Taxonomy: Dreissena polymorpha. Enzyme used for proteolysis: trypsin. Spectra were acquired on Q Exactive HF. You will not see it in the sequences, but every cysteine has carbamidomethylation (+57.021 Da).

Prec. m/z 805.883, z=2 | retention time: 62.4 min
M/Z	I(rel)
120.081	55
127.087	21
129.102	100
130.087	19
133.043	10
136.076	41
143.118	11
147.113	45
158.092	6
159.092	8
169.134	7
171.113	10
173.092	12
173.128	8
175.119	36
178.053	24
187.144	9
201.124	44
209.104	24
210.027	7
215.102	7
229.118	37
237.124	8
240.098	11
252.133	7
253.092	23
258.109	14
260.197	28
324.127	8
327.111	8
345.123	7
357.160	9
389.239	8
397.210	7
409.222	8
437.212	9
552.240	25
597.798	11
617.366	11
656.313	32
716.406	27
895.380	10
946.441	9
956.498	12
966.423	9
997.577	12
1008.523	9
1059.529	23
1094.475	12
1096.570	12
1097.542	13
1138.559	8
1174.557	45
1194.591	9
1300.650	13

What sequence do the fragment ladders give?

The precursor at m/z 805.883 with charge 2+ has a neutral mass of 1609.751 Da.

y series, C-terminal residue first, counted from water plus a proton (19.018):
y1 147.113: +128.095 = K
y2 260.197: +113.084 = L/I
y3 389.239: +129.042 = E
y ion 946.441: +557.202 = an unread stretch
y ion 1059.529: +113.088 = L/I
y ion 1174.557: +115.028 = D
Spacing between the final y ion and MH+: 436.20 = an unread stretch

b series, read from the N-terminus, starting from a proton (1.007):
b2 229.118: +228.111 = possibly D + L/I, or E + V, or M + P (order not shown)
b4 437.212: +208.094 = possibly A + H (order not shown)
b5 552.240: +115.028 = D
b ion 895.380: +343.140 = an unread stretch
b ion 966.423: +71.043 = A
b ion 1094.475: +128.052 = Q

From b 895.380, y 946.441 and the neutral mass: 230.05 = a mass that would fit D + D
From b 1094.475, y 389.239 and the neutral mass: 128.05 = Q

Result: {228.111}{208.094}DL{230.05}AQQELK, incomplete where a mass is shown. L stands for leucine or isoleucine, which have the same mass.

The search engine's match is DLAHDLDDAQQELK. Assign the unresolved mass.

DL weighs 228.111, for the gap of 228.111.
AH weighs 208.096, for the gap of 208.094.
DD weighs 230.054, for the gap of 230.05.
Whole peptide: calculated 1609.758 Da, measured 1609.751.

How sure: 99%
Explained peaks: y1 at 147.11, y2 at 260.20, y3 at 389.24, y8 at 946.44, y9 at 1059.53, y10 at 1174.56, y11++ at 656.31, b2 at 229.12, b4 at 437.21, b5 at 552.24, b8 at 895.38, b9 at 966.42, b10 at 1094.48, y1-H2O at 129.10, y1-NH3 at 130.09, a2 at 201.12, a4 at 409.22